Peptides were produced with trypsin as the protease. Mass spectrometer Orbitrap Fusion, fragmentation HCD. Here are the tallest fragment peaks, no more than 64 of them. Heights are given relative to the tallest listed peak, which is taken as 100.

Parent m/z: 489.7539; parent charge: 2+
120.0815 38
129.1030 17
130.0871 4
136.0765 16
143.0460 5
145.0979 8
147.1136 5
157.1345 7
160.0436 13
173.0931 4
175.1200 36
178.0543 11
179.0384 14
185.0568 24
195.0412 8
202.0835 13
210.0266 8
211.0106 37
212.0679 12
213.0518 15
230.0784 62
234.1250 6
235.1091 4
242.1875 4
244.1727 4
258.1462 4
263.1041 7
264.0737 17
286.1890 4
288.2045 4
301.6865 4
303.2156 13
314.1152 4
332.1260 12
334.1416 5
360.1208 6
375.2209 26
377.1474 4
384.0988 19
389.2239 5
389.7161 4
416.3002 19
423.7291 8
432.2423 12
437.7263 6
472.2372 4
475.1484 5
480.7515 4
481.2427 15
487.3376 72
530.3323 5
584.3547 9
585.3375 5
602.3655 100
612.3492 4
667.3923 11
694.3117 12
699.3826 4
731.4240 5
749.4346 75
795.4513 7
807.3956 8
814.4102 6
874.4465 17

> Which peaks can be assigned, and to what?
175.12 y1 +R; 303.22 y2 +K; 416.30 y3 +L; 487.34 y4 +A; 244.17 y4 2+; 602.37 y5 +D; 301.69 y5 2+; 749.43 y6 +F; 375.22 y6 2+; 432.24 y7 2+ +N; 230.08 b2 +DN; 377.15 b3 +F; 286.19 y2-NH3; 584.35 y5-H2O; 585.34 y5-NH3; 731.42 y6-H2O; 423.73 y7-NH3 2+; 212.07 b2-H2O; 213.05 b2-NH3; 360.12 b3-NH3; 475.15 b4-NH3; 202.08 a2; 480.75 precursor-H2O 2+; 481.24 precursor-NH3 2+; 235.11 FD-CO internal; 242.19 LK internal; 263.10 FD internal; 334.14 FDA internal; 120.08 imm(F)

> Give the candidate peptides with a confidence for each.
  DNFDALKR 99%